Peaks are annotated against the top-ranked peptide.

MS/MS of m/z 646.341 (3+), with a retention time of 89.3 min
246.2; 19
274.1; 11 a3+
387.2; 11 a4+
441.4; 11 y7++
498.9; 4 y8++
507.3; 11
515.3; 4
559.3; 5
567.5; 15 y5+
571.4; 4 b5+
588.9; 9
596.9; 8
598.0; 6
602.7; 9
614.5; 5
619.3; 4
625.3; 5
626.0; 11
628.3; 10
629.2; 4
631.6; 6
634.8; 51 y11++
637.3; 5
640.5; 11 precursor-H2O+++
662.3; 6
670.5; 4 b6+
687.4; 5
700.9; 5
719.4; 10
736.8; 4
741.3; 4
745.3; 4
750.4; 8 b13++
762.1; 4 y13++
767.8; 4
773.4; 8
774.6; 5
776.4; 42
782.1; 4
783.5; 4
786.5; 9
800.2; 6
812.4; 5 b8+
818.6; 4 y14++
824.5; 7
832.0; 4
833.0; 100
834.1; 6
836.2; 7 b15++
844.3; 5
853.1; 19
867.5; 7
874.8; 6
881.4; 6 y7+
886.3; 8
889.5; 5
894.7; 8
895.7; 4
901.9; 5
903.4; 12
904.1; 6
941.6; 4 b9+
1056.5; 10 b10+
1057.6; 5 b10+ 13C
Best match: TSILRVAAEDWKKGDTF
Confidence: 0.99
Other possibilities: none
Modifications: none; Elemental formula: C87H137N23O27; Calculated mass: 1936.0054 Da; Protein match: Immunoglobulin heavy constant alpha 1 (IGHA1, P01876); Residues: 295-311; Species: Homo sapiens; Measured neutral mass: 1936.001 Da; Order taken from the database: T1-I3, W11-K12, G14-D15, T16-F17

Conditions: The sample was taken from Homo sapiens. Conditions of this sample: method: Orbitrap Fusion Lumos, chymotrypsin digest, CID. Digestion of the proteins employed chymotrypsin. Acquired with CID fragmentation. Expect fragment mass errors of up to 0.5 m/z.